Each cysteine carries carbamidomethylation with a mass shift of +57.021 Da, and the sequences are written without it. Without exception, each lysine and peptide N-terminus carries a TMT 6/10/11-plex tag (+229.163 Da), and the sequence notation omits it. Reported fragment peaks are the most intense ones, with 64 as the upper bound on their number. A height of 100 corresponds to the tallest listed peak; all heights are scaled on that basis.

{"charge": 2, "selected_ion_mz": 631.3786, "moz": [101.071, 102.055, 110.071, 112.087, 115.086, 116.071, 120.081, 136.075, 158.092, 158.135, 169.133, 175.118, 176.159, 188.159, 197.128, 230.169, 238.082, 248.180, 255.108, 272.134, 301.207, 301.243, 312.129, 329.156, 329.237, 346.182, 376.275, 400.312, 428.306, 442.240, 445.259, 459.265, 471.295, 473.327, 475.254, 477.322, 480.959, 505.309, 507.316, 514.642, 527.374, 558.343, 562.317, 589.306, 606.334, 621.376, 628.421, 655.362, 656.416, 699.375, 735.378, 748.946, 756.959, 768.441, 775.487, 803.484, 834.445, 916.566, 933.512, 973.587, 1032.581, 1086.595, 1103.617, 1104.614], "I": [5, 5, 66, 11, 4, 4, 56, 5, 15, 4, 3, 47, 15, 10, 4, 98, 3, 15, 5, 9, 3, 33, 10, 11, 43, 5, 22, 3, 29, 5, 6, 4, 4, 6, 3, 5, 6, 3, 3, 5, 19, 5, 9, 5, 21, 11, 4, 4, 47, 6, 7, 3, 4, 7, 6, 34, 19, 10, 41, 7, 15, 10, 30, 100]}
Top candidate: VVVEFLGNR (confidence 0.99)
Mods: only the fixed ones
Elemental formula: C55[13C]4H97N14[15N]O15
Error: +2.6 ppm
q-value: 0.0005
Protein: Ubiquitinyl hydrolase 1 (NEMVEDRAFT_v1g163339, A7RVY4)
Species: Nematostella vectensis
Observed mass: 1260.743 Da
Residues whose order the peaks leave open: none
Ion assignments: whole tag 230.169; immonium F 120.081; y_1 175.118; b_4 656.416; b_1 329.237; y_8 933.512; b_5 803.484; a_1 301.243; b_2 428.306; y_5 606.334; y_7 834.445; b_3 527.374; y_1-NH3 158.092; immonium R-NH3 112.087; y_3-NH3 329.156; b_6 916.566; y_2-NH3 272.134; y_6 735.378; b_7 973.587; a_5 775.487; immonium E 102.055; y_3 346.182; y_4-NH3 442.240; y_5-NH3 589.306; y_4 459.265; a_4 628.421; internal VVEF 475.254; a_2 400.312

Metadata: Origin (species): Nematostella vectensis. The sample: material: decellularized mesoglea (extracellular matrix). Proteins were cut into peptides with trypsin. Run on Q Exactive.